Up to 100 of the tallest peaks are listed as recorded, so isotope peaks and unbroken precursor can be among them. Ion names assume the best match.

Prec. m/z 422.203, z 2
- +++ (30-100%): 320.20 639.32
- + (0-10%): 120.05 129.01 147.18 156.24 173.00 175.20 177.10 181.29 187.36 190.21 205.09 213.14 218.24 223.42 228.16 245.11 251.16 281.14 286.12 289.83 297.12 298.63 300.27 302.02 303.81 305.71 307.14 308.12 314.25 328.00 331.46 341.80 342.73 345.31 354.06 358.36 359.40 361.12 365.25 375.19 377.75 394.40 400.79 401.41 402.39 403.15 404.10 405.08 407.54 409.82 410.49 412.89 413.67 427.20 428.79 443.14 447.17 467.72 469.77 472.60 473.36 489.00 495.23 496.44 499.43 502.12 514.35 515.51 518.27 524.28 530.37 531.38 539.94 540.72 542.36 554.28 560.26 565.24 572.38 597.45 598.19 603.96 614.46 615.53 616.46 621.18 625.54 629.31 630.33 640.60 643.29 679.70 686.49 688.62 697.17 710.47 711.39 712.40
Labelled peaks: 177.10 = a2, 205.09 = b2, 320.20 = y6++, 639.32 = y6
Candidate sequences: {"GFPDISAH": 0.60, "something else": 0.40}
Observed mass: 842.391 Da

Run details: The analysed material came from Verticillium longisporum. Proteolysis: trypsin. Instrument = LTQ Orbitrap Velos; fragmentation = CID. Fragment m/z values are accurate only to about 0.5.